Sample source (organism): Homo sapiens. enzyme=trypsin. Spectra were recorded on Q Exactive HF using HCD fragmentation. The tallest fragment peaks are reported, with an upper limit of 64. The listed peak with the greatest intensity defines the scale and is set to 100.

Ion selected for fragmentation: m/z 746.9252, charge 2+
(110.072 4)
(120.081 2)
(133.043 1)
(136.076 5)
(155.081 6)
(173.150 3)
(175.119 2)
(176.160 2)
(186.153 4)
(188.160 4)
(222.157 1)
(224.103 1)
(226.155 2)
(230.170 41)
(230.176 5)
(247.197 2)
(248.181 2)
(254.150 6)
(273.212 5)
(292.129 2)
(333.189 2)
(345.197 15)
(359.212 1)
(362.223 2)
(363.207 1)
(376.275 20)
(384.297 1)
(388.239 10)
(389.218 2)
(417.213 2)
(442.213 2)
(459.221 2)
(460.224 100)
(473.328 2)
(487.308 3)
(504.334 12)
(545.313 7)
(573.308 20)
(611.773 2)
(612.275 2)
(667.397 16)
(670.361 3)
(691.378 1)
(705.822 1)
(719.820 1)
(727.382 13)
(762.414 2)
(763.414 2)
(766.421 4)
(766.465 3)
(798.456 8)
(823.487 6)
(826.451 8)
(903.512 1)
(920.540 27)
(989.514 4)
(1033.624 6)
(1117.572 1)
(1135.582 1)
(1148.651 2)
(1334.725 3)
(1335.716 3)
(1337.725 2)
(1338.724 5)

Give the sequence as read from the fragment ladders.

Precursor: m/z 746.9252; charge: 2+; neutral mass: 1491.836 Da.

The y ions, taken from the C-terminus, build up from water plus a proton (19.018):
y1 376.275: +357.257 = K(+229.16)
y2 504.334: +128.059 = Q
y3 667.397: +163.063 = Y
y4 766.465: +99.068 = V
y5 823.487: +57.022 = G
y6 920.540: +97.053 = P
y7 1033.624: +113.084 = L/I
y8 1148.651: +115.027 = D
Gap from the last y ion to MH+: 344.19 = D with the terminal +229.16

b ions: N-terminus first, starting mass one proton (1.007):
b1 345.197: +344.190 = D with the terminal +229.16
b2 460.224: +115.027 = D
b3 573.308: +113.084 = L/I
b4 670.361: +97.053 = P
b5 727.382: +57.021 = G
b6 826.451: +99.069 = V
b7 989.514: +163.063 = Y
b8 1117.572: +128.058 = Q
Between the last b ion and the whole peptide (MH+ - H2O): 357.26 = K(+229.16)

The peptide comes out as (tmt)-DDLPGVYQK(tmt), calculated mass 1491.834 Da. Note that the steps do not separate L from I.

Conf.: almost certain, 99%
Matched peaks: 376.28 y1+ | 504.33 y2+ | 667.40 y3+ | 766.47 y4+ | 823.49 y5+ | 920.54 y6+ | 1033.62 y7+ | 1148.65 y8+ | 345.20 b1+ | 460.22 b2+ | 573.31 b3+ | 670.36 b4+ | 727.38 b5+ | 826.45 b6+ | 989.51 b7+ | 1117.57 b8+ | 487.31 y2-NH3+ | 903.51 y6-NH3+ | 442.21 b2-H2O+ | 545.31 a3+ | 798.46 a6+ | 155.08 int(PG) | 254.15 int(PGV) | 292.13 int(YQ) | 417.21 int(PGVY) | 136.08 Imm-Y | 230.17 tag ion